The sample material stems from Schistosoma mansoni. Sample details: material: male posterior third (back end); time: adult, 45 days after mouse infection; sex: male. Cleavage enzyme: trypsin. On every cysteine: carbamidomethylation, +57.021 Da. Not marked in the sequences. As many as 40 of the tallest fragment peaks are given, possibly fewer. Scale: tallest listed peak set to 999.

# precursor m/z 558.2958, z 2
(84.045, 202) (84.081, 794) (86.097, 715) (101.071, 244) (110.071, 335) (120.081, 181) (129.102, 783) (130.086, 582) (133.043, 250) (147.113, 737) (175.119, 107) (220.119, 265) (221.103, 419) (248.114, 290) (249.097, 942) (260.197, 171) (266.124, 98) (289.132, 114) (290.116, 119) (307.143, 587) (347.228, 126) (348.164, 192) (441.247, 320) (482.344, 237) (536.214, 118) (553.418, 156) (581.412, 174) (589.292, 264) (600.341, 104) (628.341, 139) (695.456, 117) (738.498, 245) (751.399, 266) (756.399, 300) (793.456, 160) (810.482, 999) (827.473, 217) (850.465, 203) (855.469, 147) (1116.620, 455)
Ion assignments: 84.045 is imm(E-H2O) | 84.081 is imm(K-NH3) | 86.097 is imm(L/I) | 101.071 is a1 | 110.071 is imm(H) | 120.081 is imm(F) | 129.102 is y1-H2O | 130.086 is y1-NH3 | 147.113 is y1 | 248.114 is b2-H2O | 249.097 is b2-NH3 | 260.197 is y2 | 266.124 is b2 | 347.228 is y3 | 348.164 is b3-NH3 | 751.399 is y6 | 850.465 is y7
Best hit: QHVFEQSLK
Est. probability: 99%
Mass error: -0.1 ppm; Neutral mass: 1114.577 Da